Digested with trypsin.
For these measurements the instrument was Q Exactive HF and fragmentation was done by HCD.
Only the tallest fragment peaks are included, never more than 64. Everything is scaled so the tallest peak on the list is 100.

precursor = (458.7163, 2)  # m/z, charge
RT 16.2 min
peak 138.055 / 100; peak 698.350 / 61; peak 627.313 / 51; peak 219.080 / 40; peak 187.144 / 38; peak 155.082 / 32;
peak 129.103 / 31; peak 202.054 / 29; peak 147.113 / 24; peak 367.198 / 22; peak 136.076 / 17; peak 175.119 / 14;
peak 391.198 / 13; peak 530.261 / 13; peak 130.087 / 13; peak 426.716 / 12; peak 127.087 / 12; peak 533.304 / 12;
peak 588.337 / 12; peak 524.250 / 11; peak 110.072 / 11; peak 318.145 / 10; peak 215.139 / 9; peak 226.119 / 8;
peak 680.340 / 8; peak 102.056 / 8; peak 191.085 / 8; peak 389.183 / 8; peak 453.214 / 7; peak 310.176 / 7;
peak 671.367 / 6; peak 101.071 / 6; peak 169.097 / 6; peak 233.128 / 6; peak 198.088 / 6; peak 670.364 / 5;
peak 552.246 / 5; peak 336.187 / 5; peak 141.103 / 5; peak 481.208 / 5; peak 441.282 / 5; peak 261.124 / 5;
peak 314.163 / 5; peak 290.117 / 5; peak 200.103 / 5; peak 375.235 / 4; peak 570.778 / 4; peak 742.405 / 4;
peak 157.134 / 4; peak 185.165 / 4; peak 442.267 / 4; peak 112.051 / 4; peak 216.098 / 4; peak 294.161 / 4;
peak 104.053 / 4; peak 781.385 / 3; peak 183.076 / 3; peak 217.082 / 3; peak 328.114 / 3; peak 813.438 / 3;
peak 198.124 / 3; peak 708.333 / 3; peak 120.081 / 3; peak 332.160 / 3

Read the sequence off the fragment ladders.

The uncharged mass of the precursor at m/z 458.7163 (2+) is 915.418 Da.

From a start of water plus a proton (19.018), the y ions read from the C-terminal end:
y1 147.113: +128.095 = K
y2 310.176: +163.063 = Y
y3 367.198: +57.022 = G
y4 530.261: +163.063 = Y
y5 627.313: +97.052 = P
y6 698.350: +71.037 = A
Whole peptide (MH+) minus the last y ion: 218.08 = tentatively A + M(+15.99), or M + S, order unknown

b-ion ladder, read starting at the N-terminus, from a single proton (1.007):
b2 219.080: +218.073 = tentatively A + M(+15.99), or M + S, order unknown
b3 290.117: +71.037 = A

These singly charged ions give only part of the sequence: [218.073 Da]APYGYK.

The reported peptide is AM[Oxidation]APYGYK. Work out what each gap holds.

The gap of 218.073 is AM[Oxidation], calculated 218.073.
Calculated mass 915.416 Da; observed 915.418 Da.

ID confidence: 99%
Peak assignments:
  698.350 y6
  627.313 y5
  219.080 b2
  155.082 b2-CH4SO
  129.103 y1-H2O
  147.113 y1
  367.198 y3
  136.076 immonium Y
  530.261 y4
  130.087 y1-NH3
  426.716 parent-CH4SO²⁺
  318.145 internal PYG
  226.119 b3-CH4SO
  191.085 a2
  389.183 internal APYG
  310.176 y2
  481.208 internal PYGY
  314.163 y5²⁺
  290.117 b3
  104.053 immonium M
  781.385 y7-CH4SO
  332.160 internal APY